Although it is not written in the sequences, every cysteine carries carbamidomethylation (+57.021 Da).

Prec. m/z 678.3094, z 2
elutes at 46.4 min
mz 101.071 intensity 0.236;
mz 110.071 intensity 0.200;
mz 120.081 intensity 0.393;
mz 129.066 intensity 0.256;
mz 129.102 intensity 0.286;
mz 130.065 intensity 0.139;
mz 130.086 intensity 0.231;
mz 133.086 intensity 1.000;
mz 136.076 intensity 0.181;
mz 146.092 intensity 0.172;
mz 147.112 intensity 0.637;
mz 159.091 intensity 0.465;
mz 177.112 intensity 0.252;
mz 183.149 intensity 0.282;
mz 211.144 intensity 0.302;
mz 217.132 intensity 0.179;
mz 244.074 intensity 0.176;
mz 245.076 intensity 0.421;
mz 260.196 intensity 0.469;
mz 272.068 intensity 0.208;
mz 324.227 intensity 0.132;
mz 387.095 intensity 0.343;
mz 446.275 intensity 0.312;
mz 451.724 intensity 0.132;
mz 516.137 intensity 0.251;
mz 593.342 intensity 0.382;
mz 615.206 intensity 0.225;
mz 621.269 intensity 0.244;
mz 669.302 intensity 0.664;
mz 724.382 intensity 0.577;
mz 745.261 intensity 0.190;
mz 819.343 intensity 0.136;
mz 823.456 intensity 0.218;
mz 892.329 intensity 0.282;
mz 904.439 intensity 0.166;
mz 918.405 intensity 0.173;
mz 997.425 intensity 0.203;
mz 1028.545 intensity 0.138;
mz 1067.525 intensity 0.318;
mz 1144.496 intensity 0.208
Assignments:
- 147.112: y1 +K
- 260.196: y2 +I
- 446.275: y3 +W
- 593.342: y4 +F
- 724.382: y5 +M
- 823.456: y6 +V
- 1067.525: y8 +DE
- 129.102: y1-H2O
- 130.086: y1-NH3
- 272.068: b2-NH3
- 387.095: b3-NH3
- 516.137: b4-NH3
- 615.206: b5-NH3
- 745.261: b6-H2O
- 892.329: b7-H2O
- 101.071: a1
- 669.302: precursor-H2O^2
- 245.076: DE internal
- 120.081: immonium F
- 159.091: immonium W
Peptide call: QCDEVMFWIK
Match probability: 99%
Lower-ranked matches: none
Elemental formula: C61H90N14O17S2
Theoretical neutral mass: 1354.6050 Da
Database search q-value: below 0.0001
Source protein: Spectrin alpha chain (NEZAVI_LOCUS11186, A0A9P0HHY6)
Organism: Nezara viridula
Neutral mass: 1354.604 Da

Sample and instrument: Source species: Nezara viridula. Salivary gland proteomes of two phytophagous stink bugs, the invasive brown marmorated stink bug and the native southern green stink bug, were characterised by LC-MS/MS to compare salivary protein functions relevant to plant-insect interactions. This part of the dataset holds the southern green stink bug sample. The sample: material: salivary glands; sex and stage: mature female; extract: soluble protein extract, trypsin digest. The protease used was trypsin. Instrument: Q Exactive Plus.